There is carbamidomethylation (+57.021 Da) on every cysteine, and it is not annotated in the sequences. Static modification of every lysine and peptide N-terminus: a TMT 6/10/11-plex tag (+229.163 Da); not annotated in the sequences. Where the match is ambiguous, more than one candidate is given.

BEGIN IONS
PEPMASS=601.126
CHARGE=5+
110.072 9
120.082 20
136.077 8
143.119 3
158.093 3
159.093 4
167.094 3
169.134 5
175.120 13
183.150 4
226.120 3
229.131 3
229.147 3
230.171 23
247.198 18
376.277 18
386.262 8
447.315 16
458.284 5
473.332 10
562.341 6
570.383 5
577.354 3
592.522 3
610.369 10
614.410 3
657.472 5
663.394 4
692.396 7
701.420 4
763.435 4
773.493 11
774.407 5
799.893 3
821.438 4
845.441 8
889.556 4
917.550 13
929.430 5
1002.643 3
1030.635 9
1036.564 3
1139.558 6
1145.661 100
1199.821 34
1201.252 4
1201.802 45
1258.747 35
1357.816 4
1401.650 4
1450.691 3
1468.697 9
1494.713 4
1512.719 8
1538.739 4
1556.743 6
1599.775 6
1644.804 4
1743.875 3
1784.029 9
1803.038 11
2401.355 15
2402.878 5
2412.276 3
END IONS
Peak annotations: no assignments
Sequence: no reliable match
Observed mass: 3000.594 Da

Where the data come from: The sample was prepared from Cupriavidus necator H16. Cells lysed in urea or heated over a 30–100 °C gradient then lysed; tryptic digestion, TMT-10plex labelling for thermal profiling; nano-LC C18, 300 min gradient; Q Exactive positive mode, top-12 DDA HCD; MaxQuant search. Recorded for this sample: strain: H16; material: cells. The digestion used trypsin. Acquisition was done on Q Exactive. Note that fragments of known charge are reported as if singly charged.